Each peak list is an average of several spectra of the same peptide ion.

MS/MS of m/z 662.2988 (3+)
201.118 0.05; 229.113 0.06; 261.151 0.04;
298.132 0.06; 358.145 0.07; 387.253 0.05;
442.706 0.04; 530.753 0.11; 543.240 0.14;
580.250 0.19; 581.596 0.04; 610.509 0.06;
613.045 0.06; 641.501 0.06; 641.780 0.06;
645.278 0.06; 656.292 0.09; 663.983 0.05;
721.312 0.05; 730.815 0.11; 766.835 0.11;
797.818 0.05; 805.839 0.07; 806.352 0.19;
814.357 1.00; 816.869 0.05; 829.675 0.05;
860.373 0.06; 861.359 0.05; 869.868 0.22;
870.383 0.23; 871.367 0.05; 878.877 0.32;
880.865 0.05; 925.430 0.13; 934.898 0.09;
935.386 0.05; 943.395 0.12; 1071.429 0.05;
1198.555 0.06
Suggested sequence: VEEPAC(cam)TSWHTTHTSNK [90%]
Modified residues: carbamidomethylation on C6; Formula: C83H125N25O30S; Calculated monoisotopic mass: 1983.8745 Da; Share of listed intensity explained: 64%; Backbone bonds with an ion: 6 of 16; Residues the ladder does not order: P4-T7, S8-W9, H10-S15, N16-K17
Peaks accounted for: 261.151 [y2]; 925.430 [y8]; 1198.555 [y10]; 814.357 [y14++]; 543.240 [y14+++]; 878.877 [y15++]; 943.395 [y16++]; 229.113 [b2]; 641.780 [y11-NH3++]; 721.312 [y12-H2O++]; 805.839 [y14-NH3++]; 869.868 [y15-H2O++]; 934.898 [y16-NH3++]; 201.118 [a2]; 656.292 [prec-H2O+++]; 298.132 [internal-EPA]; 870.383 [y15-H2O++ iso1]; 935.386 [y16-NH3++ iso1]

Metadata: Biological source: Zea mays. Precursor fragmentation: CID.